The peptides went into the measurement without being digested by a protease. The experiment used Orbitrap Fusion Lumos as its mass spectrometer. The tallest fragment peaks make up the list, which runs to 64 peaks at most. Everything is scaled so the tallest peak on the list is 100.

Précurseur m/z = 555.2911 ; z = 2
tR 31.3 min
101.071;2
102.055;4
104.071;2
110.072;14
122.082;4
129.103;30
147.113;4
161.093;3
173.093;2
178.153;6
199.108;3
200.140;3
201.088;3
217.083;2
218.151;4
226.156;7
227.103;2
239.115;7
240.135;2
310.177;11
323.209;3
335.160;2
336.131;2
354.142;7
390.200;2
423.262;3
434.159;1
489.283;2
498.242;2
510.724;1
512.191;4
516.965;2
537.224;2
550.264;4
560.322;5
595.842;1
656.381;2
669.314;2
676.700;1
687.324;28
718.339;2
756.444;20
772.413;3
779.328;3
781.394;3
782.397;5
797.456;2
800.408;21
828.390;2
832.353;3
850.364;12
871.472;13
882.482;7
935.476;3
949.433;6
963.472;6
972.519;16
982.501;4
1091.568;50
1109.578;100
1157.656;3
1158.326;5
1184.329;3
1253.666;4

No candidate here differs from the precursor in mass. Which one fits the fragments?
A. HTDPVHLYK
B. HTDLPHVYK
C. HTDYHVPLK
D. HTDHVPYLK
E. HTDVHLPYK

Selected: A, HTDPVHLYK.

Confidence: firm, 99%
Peak labels:
110.072 → immonium H
129.103 → y1-H2O
147.113 → y1
239.115 → b2
310.177 → y2
335.160 → b6-H2O++
336.131 → b3-H2O
354.142 → b3
423.262 → y3
550.264 → b5
560.322 → y4
669.314 → b6-H2O
687.324 → b6
756.444 → y6
772.413 → a7
782.397 → b7-H2O
800.408 → b7
871.472 → y7
935.476 → a8
963.472 → b8
972.519 → y8
1109.578 → precursor